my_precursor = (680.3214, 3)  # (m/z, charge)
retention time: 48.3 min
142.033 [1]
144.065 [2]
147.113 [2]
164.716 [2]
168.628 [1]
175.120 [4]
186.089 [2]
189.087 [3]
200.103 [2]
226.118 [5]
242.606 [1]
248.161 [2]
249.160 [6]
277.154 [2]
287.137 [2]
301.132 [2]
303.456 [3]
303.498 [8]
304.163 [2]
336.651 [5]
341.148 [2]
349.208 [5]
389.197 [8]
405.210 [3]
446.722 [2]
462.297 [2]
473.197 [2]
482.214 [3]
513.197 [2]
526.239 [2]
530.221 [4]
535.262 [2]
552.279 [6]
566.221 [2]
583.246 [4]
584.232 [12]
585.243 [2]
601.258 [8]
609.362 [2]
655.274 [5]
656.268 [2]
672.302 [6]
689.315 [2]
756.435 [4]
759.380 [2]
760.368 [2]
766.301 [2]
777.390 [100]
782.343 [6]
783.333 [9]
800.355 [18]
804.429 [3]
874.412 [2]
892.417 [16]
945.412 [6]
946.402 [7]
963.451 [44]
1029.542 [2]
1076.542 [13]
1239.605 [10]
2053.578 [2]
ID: QSAENAAQYIADPQFTER
How sure: near certain, 99%
Modified residues: none
Calculated mass: 2037.9392 Da
Precursor error: +1.6 ppm
Share of listed intensity explained: 82%
From protein: E1 ubiquitin-activating enzyme (Uba1, Q8T0L3)
Location: 793-810
Organism: Drosophila melanogaster
Measured neutral mass: 2037.942 Da
Residues whose order the peaks leave open: Q1-A3, E4-N5, P13-Q14
Peak identities:
175.120,y1
304.163,y2
405.210,y3
552.279,y4
777.390,y6
389.197,y6(2+)
892.417,y7
963.451,y8
1076.542,y9
1239.605,y10
287.137,b3
530.221,b5
601.258,b6
672.302,b7
800.355,b8
759.380,y6-H2O
760.368,y6-NH3
874.412,y7-H2O
513.197,b5-NH3
583.246,b6-H2O
584.232,b6-NH3
655.274,b7-NH3
782.343,b8-H2O
783.333,b8-NH3
945.412,b9-H2O
946.402,b9-NH3
186.089,internal-NA
200.103,internal-AQ
226.118,internal-PQ
249.160,internal-YI-CO
277.154,internal-YI
341.148,internal-DPQ

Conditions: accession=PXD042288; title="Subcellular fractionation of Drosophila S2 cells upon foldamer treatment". Derived from Drosophila melanogaster. The protease used was trypsin. Acquired on Q Exactive HF with HCD.